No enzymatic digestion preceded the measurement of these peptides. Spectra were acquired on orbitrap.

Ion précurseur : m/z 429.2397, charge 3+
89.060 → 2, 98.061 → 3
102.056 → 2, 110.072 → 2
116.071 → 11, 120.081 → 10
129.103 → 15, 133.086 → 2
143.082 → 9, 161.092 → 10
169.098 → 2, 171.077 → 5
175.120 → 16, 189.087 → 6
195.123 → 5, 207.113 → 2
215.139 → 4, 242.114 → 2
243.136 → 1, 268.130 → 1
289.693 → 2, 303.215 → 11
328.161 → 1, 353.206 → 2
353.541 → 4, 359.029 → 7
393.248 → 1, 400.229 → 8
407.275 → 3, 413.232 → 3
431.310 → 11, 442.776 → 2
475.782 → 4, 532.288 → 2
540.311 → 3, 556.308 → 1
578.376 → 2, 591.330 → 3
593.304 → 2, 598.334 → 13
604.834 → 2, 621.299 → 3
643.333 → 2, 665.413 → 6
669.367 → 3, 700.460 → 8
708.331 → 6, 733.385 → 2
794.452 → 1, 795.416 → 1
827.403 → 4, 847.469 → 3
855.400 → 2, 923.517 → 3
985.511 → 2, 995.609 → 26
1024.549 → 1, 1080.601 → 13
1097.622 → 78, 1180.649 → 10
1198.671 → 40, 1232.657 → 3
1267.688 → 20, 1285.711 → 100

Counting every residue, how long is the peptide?
Residues: 10.

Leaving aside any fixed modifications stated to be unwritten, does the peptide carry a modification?
None.

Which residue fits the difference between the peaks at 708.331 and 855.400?
The two peaks differ by 147.069; this matches phenylalanine (F), residue mass 147.068.

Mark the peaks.
* 175.120 = y1
* 303.215 = y2
* 431.310 = y3
* 578.376 = y4
* 289.693 = y4²⁺
* 665.413 = y5
* 794.452 = y6
* 475.782 = y7²⁺
* 1097.622 = y8
* 1198.671 = y9
* 400.229 = y9³⁺
* 189.087 = b2
* 621.299 = b5
* 708.331 = b6
* 855.400 = b7
* 1080.601 = y8-NH3
* 540.311 = y8-H2O²⁺
* 1180.649 = y9-H2O
* 591.330 = y9-NH3²⁺
* 171.077 = b2-H2O
* 161.092 = a2
* 593.304 = a5
* 827.403 = a7
* 1285.711 = parent
* 102.056 = imm E
* 120.081 = imm F

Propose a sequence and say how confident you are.
STFRESFKKR
Confidence: secure, 99%